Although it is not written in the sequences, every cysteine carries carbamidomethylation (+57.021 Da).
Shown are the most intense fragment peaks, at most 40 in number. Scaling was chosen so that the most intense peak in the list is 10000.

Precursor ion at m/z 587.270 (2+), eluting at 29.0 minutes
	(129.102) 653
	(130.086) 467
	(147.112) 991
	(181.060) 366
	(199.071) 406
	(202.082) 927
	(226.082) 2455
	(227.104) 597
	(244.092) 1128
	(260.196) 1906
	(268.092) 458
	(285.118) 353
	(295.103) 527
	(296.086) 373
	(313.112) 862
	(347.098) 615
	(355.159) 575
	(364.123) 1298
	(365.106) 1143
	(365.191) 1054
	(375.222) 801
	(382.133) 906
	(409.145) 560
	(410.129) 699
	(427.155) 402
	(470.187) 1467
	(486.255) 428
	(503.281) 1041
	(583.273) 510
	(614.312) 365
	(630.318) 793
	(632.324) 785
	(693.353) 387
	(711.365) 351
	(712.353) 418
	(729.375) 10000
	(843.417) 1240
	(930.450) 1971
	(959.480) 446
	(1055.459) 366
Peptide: ENSNPEQDLK (confidence 99%)
Modified residues: none; Elemental formula: C47H76N14O21; Calculated mass: 1172.5309 Da; Backbone bonds with an ion: 8 of 9; Neutral mass: 1172.525 Da
Fragment annotation: y1+ (147.112); y2+ (260.196); y3+ (375.222); y4+ (503.281); y5+ (632.324); y6+ (729.375); y6++ (365.191); y7+ (843.417); y8+ (930.450); b2+ (244.092); y1-H2O+ (129.102); y1-NH3+ (130.086); y4-NH3+ (486.255); y5-H2O+ (614.312); y6-H2O+ (711.365); y6-NH3+ (712.353); b2-H2O+ (226.082); b3-H2O+ (313.112); b4-H2O+ (427.155); int(NS) (202.082); int(PE) (227.104); int(PEQ) (355.159); int(PEQD) (470.187); int(PEQDL) (583.273)

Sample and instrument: Species: Homo sapiens. The technique used to fragment the peptides was HCD.